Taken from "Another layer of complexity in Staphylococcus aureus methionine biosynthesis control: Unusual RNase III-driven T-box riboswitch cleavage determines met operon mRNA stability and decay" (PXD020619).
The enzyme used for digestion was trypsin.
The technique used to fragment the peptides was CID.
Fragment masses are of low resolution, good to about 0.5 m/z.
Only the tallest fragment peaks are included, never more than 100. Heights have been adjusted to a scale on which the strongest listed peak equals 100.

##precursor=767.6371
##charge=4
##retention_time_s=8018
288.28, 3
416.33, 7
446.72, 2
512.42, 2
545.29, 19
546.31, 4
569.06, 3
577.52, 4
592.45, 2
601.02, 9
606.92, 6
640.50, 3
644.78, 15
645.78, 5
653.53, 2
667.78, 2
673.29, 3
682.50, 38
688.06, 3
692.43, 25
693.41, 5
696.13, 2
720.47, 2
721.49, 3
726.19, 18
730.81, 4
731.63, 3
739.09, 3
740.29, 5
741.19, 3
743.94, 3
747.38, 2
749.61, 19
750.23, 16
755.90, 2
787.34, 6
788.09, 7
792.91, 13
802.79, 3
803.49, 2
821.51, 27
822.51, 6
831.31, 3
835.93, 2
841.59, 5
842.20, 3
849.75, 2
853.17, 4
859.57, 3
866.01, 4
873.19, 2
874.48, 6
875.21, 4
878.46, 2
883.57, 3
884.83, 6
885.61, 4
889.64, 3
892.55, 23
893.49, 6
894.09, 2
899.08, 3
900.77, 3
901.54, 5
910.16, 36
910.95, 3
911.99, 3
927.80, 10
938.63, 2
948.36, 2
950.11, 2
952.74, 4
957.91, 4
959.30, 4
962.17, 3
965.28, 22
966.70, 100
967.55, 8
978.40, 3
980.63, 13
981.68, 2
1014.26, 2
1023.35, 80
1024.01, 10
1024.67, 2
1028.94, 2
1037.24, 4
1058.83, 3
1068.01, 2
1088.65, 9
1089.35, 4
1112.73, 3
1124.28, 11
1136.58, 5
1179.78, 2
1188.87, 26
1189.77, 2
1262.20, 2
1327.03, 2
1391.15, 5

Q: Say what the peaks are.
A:
* 288.28 = y2
* 416.33 = y3
* 545.29 = y4
* 692.43 = y5
* 821.51 = y6
* 892.55 = y7
* 1136.58 = y9
* 910.16 = b17^2+
* 966.70 = b18^2+
* 644.78 = b18^3+
* 1023.35 = b19^2+
* 682.50 = b19^3+
* 1088.65 = b20^2+
* 726.19 = b20^3+
* 1124.28 = b21^2+
* 1188.87 = b22^2+
* 792.91 = b22^3+
* 1262.20 = b23^2+
* 927.80 = b25^3+
* 965.28 = b26^3+
* 803.49 = y6-H2O
* 546.31 = y4 13C
* 693.41 = y5 13C
* 822.51 = y6 13C
* 893.49 = y7 13C

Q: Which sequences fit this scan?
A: TYIFGHKNPDTDAISSAIIMAEFEQLR
Probability correct: 98%